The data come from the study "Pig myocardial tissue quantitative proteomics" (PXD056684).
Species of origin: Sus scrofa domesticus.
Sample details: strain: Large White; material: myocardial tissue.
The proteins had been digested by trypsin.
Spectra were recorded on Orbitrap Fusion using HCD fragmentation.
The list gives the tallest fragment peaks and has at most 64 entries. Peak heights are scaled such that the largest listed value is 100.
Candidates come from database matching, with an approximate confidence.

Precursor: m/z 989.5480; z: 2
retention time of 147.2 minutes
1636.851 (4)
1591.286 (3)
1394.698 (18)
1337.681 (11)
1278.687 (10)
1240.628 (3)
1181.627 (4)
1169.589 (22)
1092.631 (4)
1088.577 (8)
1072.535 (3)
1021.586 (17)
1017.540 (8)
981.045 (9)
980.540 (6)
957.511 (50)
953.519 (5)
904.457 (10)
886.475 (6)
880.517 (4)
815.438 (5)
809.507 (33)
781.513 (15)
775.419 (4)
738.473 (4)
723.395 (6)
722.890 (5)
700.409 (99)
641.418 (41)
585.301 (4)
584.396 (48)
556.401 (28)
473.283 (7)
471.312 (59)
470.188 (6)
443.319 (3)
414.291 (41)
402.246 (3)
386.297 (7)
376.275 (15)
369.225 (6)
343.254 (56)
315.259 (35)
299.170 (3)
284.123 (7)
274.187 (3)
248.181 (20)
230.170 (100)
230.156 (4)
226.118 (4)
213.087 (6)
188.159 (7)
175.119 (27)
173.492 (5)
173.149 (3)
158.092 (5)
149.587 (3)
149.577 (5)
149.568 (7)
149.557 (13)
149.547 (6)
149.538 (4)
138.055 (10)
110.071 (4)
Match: [+229.1629]-LAGLGPAPDAADGGLAGAVR [0.99]
Calculated monoisotopic mass: 1977.0846 Da
Precursor mass error: -1.6 ppm
Matched intensity: 83%
Backbone bonds with an ion: 16 of 19
Observed mass: 1977.081 Da
Marked peaks:
y1+: 175.119
y2+: 274.187
y4+: 402.246
y5+: 473.283
y8+: 700.409
y9+: 815.438
y10+: 886.475
y11+: 957.511
y12+: 1072.535
y13+: 1169.589
y13++: 585.301
y14+: 1240.628
y15+: 1337.681
y16+: 1394.698
b1+: 343.254
b2+: 414.291
b3+: 471.312
b4+: 584.396
b5+: 641.418
b6+: 738.473
b7+: 809.507
b9+: 1021.586
b10+: 1092.631
b12+: 1278.687
y1-NH3+: 158.092
a1+: 315.259
a2+: 386.297
a3+: 443.319
a4+: 556.401
a7+: 781.513
precursor-H2O++: 980.540
precursor-NH3++: 981.045
int. PD: 213.087
int. GPA: 226.118
int. APD: 284.123
int. AGLG: 299.170
int. PDAAD: 470.188
intact tag: 230.170